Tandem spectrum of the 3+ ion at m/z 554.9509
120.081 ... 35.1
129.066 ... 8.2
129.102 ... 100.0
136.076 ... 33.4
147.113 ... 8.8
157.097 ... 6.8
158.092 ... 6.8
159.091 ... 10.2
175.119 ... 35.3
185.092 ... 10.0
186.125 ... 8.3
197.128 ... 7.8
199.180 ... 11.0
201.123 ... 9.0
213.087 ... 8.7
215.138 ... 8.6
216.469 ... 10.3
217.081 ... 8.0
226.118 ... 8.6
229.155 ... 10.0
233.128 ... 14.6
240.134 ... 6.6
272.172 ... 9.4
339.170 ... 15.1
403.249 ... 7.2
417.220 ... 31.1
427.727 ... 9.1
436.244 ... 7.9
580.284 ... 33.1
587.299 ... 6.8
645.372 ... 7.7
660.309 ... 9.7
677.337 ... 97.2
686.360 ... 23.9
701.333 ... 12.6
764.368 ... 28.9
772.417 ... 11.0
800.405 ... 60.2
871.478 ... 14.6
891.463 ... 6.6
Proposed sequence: VFRGPENVSPYGGQR
Match confidence: secure
Molecular formula: C73H111N23O22
Calculated mass: 1661.8274 Da
Bond coverage: 8 of 14
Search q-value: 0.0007
Neutral mass: 1661.831 Da
Order taken from the database: V1-R3, G4-E6, G12-Q14
Peak labels:
677.337  y6
800.405  b7
175.119  y1
120.081  imm F
136.076  imm Y
580.284  y5
417.220  y4
764.368  y7
686.360  b6
339.170  y6++
185.092  internal SP
660.309  y6-NH3
403.249  b3
158.092  y1-NH3
157.097  internal SP-CO

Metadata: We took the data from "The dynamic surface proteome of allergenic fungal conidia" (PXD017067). Recorded for this sample: organism: Alternaria alternata; material: resting conidia. Peptides were produced with trypsin as the protease. These spectra were measured on Q Exactive.